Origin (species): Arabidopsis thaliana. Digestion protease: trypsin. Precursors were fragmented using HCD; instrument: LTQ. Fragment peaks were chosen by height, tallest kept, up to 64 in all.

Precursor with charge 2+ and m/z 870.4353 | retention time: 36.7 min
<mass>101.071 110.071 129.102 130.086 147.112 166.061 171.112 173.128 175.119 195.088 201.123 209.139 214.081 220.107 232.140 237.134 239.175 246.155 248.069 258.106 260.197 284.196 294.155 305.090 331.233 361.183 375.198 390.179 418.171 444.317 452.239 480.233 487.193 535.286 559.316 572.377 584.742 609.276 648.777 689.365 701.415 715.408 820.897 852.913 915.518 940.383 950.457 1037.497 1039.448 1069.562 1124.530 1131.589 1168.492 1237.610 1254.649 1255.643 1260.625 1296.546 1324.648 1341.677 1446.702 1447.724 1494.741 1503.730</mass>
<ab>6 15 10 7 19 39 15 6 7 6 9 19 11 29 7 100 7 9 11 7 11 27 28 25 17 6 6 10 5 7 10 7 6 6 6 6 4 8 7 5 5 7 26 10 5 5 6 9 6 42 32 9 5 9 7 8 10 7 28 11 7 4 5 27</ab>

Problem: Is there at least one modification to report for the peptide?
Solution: None to report.

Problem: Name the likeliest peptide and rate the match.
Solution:
#1 VHGWETDDVEQIAIK: 0.99

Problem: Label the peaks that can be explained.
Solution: 147.112 y1+ | 260.197 y2+ | 331.233 y3+ | 444.317 y4+ | 572.377 y5+ | 701.415 y6+ | 915.518 y8+ | 1131.589 y10+ | 1260.625 y11+ | 1446.702 y12+ | 1503.730 y13+ | 820.897 y14++ | 237.134 b2+ | 294.155 b3+ | 480.233 b4+ | 609.276 b5+ | 940.383 b8+ | 1039.448 b9+ | 1168.492 b10+ | 584.742 b10++ | 1296.546 b11+ | 648.777 b11++ | 129.102 y1-H2O+ | 130.086 y1-NH3+ | 209.139 a2+ | 452.239 a4+ | 195.088 int(HG) | 258.106 int(EQ) | 101.071 Imm-Q | 110.071 Imm-H
Probable second peptide in the scan: VALLSGQPQEGVAIEAR [z=2] - 171.112 b2+ | 175.119 y1+ | 246.155 y2+ | 284.196 b3+ | 375.198 y3+ | 559.316 y5+ | 715.408 y7+ | 1069.562 y10+ | 1254.649 y12+ | 1341.677 y13+